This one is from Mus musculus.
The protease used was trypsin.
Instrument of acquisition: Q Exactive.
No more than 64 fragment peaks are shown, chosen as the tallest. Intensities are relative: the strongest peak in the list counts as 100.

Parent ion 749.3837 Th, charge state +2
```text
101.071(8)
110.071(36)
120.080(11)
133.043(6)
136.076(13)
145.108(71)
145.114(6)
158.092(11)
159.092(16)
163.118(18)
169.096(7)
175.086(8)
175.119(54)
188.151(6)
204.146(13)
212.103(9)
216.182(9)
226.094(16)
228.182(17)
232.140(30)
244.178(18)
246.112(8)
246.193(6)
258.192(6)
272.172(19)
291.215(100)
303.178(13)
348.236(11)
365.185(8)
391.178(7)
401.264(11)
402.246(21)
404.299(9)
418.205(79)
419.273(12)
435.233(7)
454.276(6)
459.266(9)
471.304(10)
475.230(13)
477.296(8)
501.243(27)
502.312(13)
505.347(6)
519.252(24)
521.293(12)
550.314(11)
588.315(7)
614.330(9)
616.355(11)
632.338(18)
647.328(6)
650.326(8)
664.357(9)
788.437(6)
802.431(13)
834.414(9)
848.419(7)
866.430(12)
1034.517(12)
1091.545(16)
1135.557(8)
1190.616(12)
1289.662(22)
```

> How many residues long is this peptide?
10 residues.

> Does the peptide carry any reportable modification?
Yes. On the peptide: an iTRAQ 4-plex tag on the N-terminus, oxidation on W6 and an iTRAQ 4-plex tag on K10.

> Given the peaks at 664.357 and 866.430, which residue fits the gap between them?
The peaks are 202.073 apart, matching tryptophan (W) with oxidation with residue mass 202.074.

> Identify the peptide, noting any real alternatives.
#1 (itraq4)-SADTLW(ox)NMQK(itraq4) 0.90

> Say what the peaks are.
291.22 = y1 | 419.27 = y2 | 550.31 = y3 | 664.36 = y4 | 866.43 = y5 | 232.14 = b1 | 303.18 = b2 | 418.21 = b3 | 519.25 = b4 | 632.34 = b5 | 834.41 = b6 | 401.26 = y2-H2O | 402.25 = y2-NH3 | 647.33 = y4-NH3 | 501.24 = b4-H2O | 614.33 = b5-H2O | 204.15 = a1 | 101.07 = immonium Q | 159.09 = immonium W | 145.11 = tag ion

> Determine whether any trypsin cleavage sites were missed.
Missed sites: 0.

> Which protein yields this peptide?
L-lactate dehydrogenase C chain (Ldhc, P00342), residues 319 to 328.

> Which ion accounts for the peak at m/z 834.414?
The signal at m/z 834.414 is annotated b6: the first 6 residues (SADTLW), charge 1+.

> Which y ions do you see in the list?
y1, y2, y3, y4 and y5.